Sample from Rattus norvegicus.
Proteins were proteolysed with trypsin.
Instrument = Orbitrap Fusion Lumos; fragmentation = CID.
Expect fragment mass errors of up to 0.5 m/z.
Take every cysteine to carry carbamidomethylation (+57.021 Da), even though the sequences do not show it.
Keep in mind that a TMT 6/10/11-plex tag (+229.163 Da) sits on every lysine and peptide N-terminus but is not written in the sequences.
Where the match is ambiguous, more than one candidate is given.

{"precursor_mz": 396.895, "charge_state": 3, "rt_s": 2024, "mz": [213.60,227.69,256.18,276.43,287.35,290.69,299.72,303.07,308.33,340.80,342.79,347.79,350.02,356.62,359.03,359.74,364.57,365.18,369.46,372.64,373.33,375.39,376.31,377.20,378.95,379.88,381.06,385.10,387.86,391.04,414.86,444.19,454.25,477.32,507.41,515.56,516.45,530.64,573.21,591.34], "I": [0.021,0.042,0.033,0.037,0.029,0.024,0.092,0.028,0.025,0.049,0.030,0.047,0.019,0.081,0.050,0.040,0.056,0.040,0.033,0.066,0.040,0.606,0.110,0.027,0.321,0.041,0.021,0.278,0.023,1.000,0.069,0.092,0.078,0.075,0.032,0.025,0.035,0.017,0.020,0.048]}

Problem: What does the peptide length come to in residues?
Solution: Peptide length = 7 residues.

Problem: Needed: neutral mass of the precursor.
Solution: (m/z − 1.00728) × 3 = 1187.663 Da.

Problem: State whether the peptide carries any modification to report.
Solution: No, there is none to report.

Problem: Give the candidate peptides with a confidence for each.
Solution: SHGSNTK (prob. 95%)

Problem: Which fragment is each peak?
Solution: 299.72 is b4^2 | 356.62 is b5^2 | 391.04 is precursor-18^3 | 454.25 is b2 | 477.32 is y2 | 591.34 is y3

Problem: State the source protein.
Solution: Peroxisomal acyl-coenzyme A oxidase 3 (Acox3, Q63448), residues 162 to 168 (other genes whose proteins hold it: 1).